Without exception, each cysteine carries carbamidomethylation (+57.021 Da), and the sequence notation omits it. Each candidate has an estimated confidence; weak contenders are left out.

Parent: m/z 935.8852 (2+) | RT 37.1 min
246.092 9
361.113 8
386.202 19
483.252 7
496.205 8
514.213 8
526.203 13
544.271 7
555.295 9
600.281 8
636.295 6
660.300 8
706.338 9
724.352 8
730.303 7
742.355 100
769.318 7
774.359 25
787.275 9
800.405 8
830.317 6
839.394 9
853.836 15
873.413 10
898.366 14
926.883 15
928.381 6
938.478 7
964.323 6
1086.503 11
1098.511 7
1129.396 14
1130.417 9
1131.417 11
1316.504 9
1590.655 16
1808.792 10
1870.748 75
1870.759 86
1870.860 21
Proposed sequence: KDAAPAGMPGGMGGM[Oxidation]GGMDF, favoured, 70%; else KDAAPAGMPGGM[Oxidation]GGMGGMDF, outside chance, 20%
From protein: Chaperonin GroEL (groEL, P0CB35)
Residues: 527-546
Taxon: Brucella abortus
Precursor neutral mass: 1869.756 Da
Interpreted peaks, taking the likeliest candidate: 246.09 int. GGM | 386.20 b4 | 483.25 b5 | 526.20 y5 | 724.35 b8-H2O | 730.30 b17++ | 742.36 b8 | 787.28 y8 | 839.39 b9 | 926.88 precursor-H2O++ | 1129.40 y12 | 1590.66 b18 | 1870.75 precursor

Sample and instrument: Taxonomy: Brucella abortus. The sample: material: cell lysate; extract: Strep-tag affinity pull-down of MpcA (MagStrep XT beads). Protease: trypsin. The measurements were made on timsTOF Pro.